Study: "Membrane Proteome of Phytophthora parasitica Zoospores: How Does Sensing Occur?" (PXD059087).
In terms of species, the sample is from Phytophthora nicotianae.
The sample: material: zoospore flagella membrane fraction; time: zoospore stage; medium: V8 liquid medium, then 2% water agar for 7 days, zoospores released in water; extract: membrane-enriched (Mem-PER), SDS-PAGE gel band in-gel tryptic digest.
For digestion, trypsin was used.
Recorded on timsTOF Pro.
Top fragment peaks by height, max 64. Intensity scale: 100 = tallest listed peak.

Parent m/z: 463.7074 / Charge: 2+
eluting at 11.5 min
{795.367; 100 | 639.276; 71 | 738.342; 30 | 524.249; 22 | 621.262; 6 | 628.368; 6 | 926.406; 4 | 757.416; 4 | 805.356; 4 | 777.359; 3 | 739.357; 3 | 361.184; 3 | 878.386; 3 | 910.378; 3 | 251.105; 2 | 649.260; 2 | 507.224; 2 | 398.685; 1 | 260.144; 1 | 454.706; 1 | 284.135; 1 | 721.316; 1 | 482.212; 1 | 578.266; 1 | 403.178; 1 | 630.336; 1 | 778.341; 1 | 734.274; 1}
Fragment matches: 361.184 = y3; 524.249 = y4; 639.276 = y5; 738.342 = y6; 795.367 = y7; 507.224 = y4-NH3; 621.262 = y5-H2O; 721.316 = y6-NH3; 777.359 = y7-H2O; 778.341 = y7-NH3; 260.144 = a3; 454.706 = prec-H2O²⁺; 926.406 = prec
Matches:
1. MGVDYEGR [99%]
Molecular formula: C38H59N11O14S; Theoretical neutral mass: 925.3964 Da; Precursor mass error: +4.2 ppm; Bond coverage: 5 of 7; Stretches of unproven order: E6-R8